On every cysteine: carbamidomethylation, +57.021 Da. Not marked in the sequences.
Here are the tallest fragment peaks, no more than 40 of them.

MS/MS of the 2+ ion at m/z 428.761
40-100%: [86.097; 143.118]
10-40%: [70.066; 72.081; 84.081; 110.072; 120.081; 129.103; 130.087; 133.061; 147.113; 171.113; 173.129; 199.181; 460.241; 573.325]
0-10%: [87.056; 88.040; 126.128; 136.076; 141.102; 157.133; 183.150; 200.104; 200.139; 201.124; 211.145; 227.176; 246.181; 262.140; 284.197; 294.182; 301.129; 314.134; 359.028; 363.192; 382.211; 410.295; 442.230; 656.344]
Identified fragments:
| m/z | ion |
|---|---|
| 147.113 | y1 +K |
| 262.140 | y2 +D |
| 363.192 | y3 +T |
| 460.241 | y4 +P |
| 573.325 | y5 +L |
| 171.113 | b2 +GL |
| 284.197 | b3 +I |
| 129.103 | y1-H2O |
| 130.087 | y1-NH3 |
| 442.230 | y4-H2O |
| 143.118 | a2 |
| 183.150 | internal-LP-CO |
| 199.181 | internal-LI-CO |
| 211.145 | internal-LP |
| 227.176 | internal-LI |
| 314.134 | internal-PTD |
| 70.066 | immonium P |
| 84.081 | immonium K-NH3 |
| 86.097 | immonium L/I |
| 88.040 | immonium D |
Candidate: GLILPTDK - secure
Molecular formula: C39H69N9O12; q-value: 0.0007; Protein: Activator of Hsp90 ATPase AHSA1-like N-terminal domain-containing protein (ahsa-1, Q93168); Location: 164-171; Organism: Caenorhabditis elegans; Neutral mass: 855.507 Da; Stretches of unproven order: G1-L2

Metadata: Species listed for the study: Caenorhabditis elegans and Homo sapiens. Digestion was done with trypsin. Recorded with HCD fragmentation (instrument: Q Exactive HF).